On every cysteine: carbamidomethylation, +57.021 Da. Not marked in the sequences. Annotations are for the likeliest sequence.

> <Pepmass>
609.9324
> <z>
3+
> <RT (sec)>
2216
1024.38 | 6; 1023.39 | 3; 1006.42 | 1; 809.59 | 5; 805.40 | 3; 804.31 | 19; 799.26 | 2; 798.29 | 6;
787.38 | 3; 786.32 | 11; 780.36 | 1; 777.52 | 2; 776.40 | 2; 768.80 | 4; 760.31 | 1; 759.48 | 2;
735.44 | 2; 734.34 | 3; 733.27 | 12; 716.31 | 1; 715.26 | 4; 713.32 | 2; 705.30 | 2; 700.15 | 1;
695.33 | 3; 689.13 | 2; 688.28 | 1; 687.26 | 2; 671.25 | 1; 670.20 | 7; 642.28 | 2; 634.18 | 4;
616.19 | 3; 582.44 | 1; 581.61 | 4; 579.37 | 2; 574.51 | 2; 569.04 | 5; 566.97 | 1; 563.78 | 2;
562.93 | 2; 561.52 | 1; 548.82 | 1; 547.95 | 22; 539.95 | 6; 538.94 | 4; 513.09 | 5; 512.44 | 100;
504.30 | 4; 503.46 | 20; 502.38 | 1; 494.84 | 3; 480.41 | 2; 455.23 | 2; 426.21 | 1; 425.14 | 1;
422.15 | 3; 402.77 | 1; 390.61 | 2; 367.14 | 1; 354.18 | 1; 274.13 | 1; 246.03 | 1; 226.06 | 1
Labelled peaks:
422.15 → y3 +CSR
569.04 → y4 +M(+15.99)
670.20 → y5 +T
798.29 → y6 +Q
1023.39 → y8 +PQ
512.44 → y8(2+)
547.95 → y9(2+) +A
634.18 → b5
733.27 → b6 +V
804.31 → b7 +A
579.37 → b10(2+) +PQQ
616.19 → b5-H2O
715.26 → b6-H2O
786.32 → b7-H2O
503.46 → y8-H2O(2+) or y8-NH3(2+)
671.25 → y5 M+1
716.31 → b6-H2O M+1
734.34 → b6 M+1
787.38 → b7-H2O M+1
799.26 → y6 M+1
805.40 → b7 M+1
Peptide: CICTVVAPQQTM(+15.99)CSR with an M+1 precursor - 60%; or CICTVVAPQ(+0.98)QTM(+15.99)CSR - 20%; or CICTVVAPQQ(+0.98)TM(+15.99)CSR - 5%

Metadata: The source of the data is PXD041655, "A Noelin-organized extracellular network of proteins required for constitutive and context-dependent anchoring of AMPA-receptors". The study covers Mus musculus and Rattus norvegicus. Conditions of this sample: method: Orbitrap Elite, nanoLC-MS/MS, CID top-10, positive; genotype: wild type; treatment: affinity purification with anti-His-tag antibody. Protease: trypsin. The technique used to fragment the peptides was CID. The fragment scans are low resolution (about ±0.5 m/z).